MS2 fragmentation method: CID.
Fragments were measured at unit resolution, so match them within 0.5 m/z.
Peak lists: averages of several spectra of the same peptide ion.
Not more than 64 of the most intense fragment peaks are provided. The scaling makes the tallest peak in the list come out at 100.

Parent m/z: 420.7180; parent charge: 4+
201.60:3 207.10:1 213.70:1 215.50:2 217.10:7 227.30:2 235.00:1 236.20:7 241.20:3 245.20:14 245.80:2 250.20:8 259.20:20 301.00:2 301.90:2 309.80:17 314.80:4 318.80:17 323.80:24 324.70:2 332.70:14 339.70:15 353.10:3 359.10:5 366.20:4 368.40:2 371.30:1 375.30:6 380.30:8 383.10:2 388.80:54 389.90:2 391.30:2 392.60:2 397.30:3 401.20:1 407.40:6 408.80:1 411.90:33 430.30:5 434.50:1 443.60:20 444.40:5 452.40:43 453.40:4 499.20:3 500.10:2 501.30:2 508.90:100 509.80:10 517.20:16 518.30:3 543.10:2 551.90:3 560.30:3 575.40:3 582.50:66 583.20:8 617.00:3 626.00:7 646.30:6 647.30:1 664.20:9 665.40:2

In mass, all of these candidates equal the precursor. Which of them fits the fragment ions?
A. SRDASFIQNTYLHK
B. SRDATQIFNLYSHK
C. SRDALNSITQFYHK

A. Tally of matched b and y ions: 18 for A, 9 for B and 9 for C.

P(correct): 0.99
What each peak is:
* 259.20 = b5(2+)
* 332.70 = b6(2+)
* 339.70 = y8(3+)
* 359.10 = b3
* 397.30 = y3
* 430.30 = b4
* 452.40 = y7(2+)
* 508.90 = y8(2+)
* 517.20 = b5
* 518.30 = b5+i
* 560.30 = y4
* 582.50 = y9(2+)
* 626.00 = y10(2+)
* 646.30 = b6-H2O
* 647.30 = b6-H2O+i
* 664.20 = b6